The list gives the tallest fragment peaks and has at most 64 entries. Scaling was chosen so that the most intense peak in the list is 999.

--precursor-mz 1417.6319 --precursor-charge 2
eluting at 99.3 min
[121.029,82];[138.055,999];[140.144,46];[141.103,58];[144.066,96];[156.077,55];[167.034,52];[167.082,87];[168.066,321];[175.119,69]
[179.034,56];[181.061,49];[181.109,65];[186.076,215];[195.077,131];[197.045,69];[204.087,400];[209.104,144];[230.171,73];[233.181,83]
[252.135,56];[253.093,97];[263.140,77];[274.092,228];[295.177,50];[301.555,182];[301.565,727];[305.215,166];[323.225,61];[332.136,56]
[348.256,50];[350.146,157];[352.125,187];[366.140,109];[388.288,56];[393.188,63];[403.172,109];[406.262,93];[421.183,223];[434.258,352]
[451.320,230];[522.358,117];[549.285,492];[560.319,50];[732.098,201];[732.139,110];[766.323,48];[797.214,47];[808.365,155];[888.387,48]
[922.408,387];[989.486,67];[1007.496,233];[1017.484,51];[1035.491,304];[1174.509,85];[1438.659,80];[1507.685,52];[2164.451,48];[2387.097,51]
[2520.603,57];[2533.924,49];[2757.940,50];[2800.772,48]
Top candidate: no confident match

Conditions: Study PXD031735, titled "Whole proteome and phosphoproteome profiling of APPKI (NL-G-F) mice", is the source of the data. Organism(s): Mus musculus. The sample: material: brain. Proteins were proteolysed with trypsin. Fragment spectra were generated by HCD and measured on Q Exactive HF.